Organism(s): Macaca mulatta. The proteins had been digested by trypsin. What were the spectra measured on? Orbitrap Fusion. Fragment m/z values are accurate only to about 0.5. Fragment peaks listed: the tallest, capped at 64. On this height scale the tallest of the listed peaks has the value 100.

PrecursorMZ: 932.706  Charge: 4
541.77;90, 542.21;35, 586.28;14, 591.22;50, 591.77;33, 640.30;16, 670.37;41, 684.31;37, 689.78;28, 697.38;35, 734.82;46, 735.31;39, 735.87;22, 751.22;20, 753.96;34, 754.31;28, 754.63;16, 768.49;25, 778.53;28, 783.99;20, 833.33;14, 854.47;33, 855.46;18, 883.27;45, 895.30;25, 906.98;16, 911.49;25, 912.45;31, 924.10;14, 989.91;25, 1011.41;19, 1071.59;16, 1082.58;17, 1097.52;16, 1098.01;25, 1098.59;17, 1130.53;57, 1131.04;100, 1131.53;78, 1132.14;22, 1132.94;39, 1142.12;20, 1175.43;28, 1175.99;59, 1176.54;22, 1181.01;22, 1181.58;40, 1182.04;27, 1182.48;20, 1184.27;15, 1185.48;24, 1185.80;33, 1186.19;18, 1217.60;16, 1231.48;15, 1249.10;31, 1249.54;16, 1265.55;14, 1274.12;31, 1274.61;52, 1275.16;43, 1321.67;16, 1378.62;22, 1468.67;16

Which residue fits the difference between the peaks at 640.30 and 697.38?
Difference 57.08, in line with glycine (G) (residue mass 57.02).

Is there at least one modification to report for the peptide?
Yes. Reportable: a TMTpro tag on the N-terminus, carbamidomethylation on C21 and carbamidomethylation on C22.

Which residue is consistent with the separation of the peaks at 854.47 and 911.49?
For a gap of 57.02, the match is glycine (G), with residue mass 57.02.

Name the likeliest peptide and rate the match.
1. [+304.2071]-GYDGWQAVDATPQERSQGVFC[+57.0215]C[+57.0215]GPSPLTAIR 0.99

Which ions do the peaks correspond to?
ion	m/z
y20++	1131.04
b19++	1175.99
y6	670.37
b8	1181.58
b4	697.38
y20+++	753.96
y8	854.47
b20++	1249.10
y23++	1274.12
y12++	689.78
b17++	1098.01
y9	911.49
b15++	989.91
y12	1378.62
y21++	1181.01
b6	1011.41
y8 isotope	855.46
b11	1468.67
b3	640.30
y10	1071.59
y11	1231.48

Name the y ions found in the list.
y6, y8, y9, y10, y11, y12, y20, y21 and y23.

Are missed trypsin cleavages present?
1 left uncut: after R15.

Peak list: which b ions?
b3, b4, b6, b8, b11, b15, b17, b19 and b20.